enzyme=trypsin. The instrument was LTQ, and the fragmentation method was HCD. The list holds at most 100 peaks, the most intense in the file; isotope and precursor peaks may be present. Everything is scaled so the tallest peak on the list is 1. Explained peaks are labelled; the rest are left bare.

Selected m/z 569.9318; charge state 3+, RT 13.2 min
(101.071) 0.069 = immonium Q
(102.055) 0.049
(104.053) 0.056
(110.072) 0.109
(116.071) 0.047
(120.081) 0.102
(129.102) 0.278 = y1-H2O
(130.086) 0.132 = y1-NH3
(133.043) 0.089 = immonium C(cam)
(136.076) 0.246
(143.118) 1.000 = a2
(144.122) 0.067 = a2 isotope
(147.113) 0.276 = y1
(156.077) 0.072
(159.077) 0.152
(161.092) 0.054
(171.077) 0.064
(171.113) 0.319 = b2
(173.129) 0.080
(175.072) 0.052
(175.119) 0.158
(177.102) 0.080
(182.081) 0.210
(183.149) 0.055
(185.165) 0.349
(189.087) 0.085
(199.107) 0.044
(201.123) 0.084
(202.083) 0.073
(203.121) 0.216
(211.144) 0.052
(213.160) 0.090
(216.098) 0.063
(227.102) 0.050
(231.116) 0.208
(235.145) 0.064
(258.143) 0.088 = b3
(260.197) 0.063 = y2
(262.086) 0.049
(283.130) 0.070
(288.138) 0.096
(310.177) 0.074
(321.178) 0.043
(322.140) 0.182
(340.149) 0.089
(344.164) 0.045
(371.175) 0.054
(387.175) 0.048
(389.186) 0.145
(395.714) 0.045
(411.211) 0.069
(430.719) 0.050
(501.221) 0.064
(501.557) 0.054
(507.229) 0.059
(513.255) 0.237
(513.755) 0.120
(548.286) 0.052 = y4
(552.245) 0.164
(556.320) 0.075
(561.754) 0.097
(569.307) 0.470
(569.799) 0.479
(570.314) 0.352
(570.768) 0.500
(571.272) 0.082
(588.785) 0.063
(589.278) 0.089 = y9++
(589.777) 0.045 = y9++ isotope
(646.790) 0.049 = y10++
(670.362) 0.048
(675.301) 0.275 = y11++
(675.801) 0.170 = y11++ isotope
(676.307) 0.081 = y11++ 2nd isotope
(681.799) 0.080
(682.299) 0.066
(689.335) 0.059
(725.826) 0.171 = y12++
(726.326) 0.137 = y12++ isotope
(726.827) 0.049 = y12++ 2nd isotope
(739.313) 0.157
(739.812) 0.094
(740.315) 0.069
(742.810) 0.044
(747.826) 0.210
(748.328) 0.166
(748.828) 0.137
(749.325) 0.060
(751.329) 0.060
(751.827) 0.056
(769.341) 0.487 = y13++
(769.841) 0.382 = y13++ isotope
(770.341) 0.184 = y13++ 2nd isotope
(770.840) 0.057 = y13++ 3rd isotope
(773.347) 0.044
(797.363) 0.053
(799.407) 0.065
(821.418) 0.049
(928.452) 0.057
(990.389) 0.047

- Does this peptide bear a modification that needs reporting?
  Yes, carbamidomethylation on C10 and carbamidomethylation on C13.

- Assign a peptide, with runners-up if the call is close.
  GLSTGDRPTC(+57.02)DQC(+57.02)LK, 99%

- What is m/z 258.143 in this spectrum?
  Assignment for m/z 258.143: b3, i.e. the first 3 residues (GLS), charge 1+.

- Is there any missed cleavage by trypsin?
  There are none.

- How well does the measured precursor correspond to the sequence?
  theoretical_mz=569.9311; error=+1.1 ppm.